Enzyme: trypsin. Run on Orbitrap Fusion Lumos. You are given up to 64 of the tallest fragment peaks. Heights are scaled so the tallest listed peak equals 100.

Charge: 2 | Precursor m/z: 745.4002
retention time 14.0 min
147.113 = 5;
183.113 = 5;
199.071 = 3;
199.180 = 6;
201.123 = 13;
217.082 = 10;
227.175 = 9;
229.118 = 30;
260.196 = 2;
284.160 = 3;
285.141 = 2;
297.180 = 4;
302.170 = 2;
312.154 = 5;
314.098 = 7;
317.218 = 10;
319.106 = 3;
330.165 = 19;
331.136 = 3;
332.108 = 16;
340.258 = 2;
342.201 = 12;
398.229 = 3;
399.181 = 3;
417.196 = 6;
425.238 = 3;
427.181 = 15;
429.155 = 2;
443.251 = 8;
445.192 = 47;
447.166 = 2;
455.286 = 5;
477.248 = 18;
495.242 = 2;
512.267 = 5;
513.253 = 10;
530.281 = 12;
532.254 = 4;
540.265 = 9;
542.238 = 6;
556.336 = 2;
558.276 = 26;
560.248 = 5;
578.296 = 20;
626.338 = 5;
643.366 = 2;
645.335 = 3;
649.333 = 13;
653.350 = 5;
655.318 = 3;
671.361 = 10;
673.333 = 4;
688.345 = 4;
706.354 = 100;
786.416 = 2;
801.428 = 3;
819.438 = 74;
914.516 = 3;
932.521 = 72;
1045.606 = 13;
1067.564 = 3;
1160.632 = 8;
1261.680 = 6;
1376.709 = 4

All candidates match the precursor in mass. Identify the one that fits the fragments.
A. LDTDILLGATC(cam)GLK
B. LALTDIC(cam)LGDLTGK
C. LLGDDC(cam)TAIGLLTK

It is A, LDTDILLGATC(cam)GLK.

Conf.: very high
Peak annotations: 147.113 y1 | 199.071 DT-H2O internal | 199.180 IL-CO internal | 201.123 a2 | 217.082 DT internal | 227.175 IL internal | 229.118 b2 | 260.196 y2 | 302.170 a3 | 312.154 b3-H2O | 314.098 DTD-H2O internal | 317.218 y3 | 319.106 TC(cam)G internal | 330.165 b3 | 332.108 DTD internal | 340.258 ILL internal | 342.201 DIL internal | 417.196 a4 | 427.181 b4-H2O | 443.251 TDIL internal | 445.192 b4 | 455.286 DILL internal | 477.248 y4 | 530.281 a5 | 540.265 b5-H2O | 558.276 b5 | 578.296 y5 | 643.366 a6 | 649.333 y6 | 653.350 b6-H2O | 671.361 b6 | 688.345 y7-H2O | 706.354 y7 | 801.428 y8-H2O | 819.438 y8 | 914.516 y9-H2O | 932.521 y9 | 1045.606 y10 | 1160.632 y11 | 1261.680 y12 | 1376.709 y13